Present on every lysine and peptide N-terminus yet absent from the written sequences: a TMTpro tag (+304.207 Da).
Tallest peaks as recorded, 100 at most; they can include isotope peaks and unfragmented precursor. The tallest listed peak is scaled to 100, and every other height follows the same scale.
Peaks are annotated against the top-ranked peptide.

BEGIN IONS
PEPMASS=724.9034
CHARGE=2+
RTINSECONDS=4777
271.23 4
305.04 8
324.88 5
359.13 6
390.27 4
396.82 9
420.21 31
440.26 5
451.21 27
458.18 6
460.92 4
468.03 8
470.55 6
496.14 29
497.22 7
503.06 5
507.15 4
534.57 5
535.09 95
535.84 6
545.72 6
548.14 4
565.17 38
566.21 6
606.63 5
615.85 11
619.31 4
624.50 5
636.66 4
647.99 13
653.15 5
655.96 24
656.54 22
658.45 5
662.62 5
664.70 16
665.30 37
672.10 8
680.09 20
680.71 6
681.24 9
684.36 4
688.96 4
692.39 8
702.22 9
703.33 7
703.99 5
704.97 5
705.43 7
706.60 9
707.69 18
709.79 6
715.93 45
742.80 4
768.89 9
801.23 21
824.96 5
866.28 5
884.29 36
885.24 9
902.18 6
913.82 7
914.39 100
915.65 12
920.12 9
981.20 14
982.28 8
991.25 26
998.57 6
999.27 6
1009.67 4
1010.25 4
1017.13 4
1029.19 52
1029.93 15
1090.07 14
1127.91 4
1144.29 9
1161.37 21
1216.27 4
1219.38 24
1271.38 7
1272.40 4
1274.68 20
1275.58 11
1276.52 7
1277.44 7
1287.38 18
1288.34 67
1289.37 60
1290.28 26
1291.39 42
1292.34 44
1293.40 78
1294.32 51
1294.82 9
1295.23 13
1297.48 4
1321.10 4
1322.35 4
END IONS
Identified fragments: 359.13 is y3, 458.18 is y4, 801.23 is y8, 914.39 is y9, 1029.19 is y10, 420.21 is b1, 535.09 is b2, 647.99 is b3, 920.12 is b6, 991.25 is b7, 1161.37 is b9, 1274.68 is b10, 902.18 is b6-H2O, 1144.29 is b9-NH3, 507.15 is a2, 715.93 is p-H2O(2+), 1275.58 is b10 M+1
Interpretation: DDLGSQAVALR (high)
Mods: only the fixed ones
Monoisotopic mass: 1447.7955 Da
Error: -2.3 ppm
Intensity explained: 30%
Cleavages seen: 8 of 10
Precursor neutral mass: 1447.792 Da

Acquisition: The sample material stems from Bacillus phage SPO1. The sample: material: phage-infected cell lysate; extract: soluble protein after heat treatment (PISA); multiplexed conditions: buffer control, 3′3′-cGAMP 200 µM, 3′3′-cGG 200 µM; heat gradient 48–58 °C. The protease used was trypsin. Precursors were fragmented using CID; instrument: Orbitrap Eclipse. Fragment tolerance: 0.5 m/z.